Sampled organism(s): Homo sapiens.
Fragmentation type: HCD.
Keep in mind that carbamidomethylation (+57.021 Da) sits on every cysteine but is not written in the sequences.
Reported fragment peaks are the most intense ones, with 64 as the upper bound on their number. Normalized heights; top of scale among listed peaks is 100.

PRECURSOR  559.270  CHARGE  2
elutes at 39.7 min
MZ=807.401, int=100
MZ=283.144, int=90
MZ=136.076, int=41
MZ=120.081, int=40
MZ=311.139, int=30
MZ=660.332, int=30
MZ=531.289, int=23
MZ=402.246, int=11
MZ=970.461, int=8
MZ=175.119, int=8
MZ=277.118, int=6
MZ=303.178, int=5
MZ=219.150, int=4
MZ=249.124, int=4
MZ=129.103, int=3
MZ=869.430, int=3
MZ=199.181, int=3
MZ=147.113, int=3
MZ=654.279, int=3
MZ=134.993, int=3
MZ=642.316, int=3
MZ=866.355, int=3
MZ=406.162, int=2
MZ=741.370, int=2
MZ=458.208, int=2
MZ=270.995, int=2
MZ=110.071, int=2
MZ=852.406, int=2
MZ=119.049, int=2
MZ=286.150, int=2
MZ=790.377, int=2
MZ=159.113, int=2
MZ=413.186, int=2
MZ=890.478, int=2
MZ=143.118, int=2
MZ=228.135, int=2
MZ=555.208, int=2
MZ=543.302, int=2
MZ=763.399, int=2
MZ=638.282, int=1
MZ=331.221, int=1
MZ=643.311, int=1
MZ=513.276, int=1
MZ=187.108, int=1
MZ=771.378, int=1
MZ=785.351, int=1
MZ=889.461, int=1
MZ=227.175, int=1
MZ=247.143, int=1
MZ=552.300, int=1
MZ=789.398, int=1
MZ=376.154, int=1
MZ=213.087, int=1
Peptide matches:
- FYFEEVQR: 99%
Formula: C53H72N12O15; Bonds covered: 7 of 7; Protein: Copine-4 (CPNE4, Q96A23); Location: 83-90
Fragment assignments:
120.081,immonium F
136.076,immonium Y
175.119,y1
228.135,int. VQ
249.124,int. FE-28
277.118,int. FE
283.144,a2
286.150,y2-17
303.178,y2
311.139,b2
402.246,y3
406.162,int. FEE
458.208,b3
513.276,y4-18
531.289,y4
642.316,y5-18
643.311,y5-17
660.332,y5
790.377,y6-17
807.401,y6
970.461,y7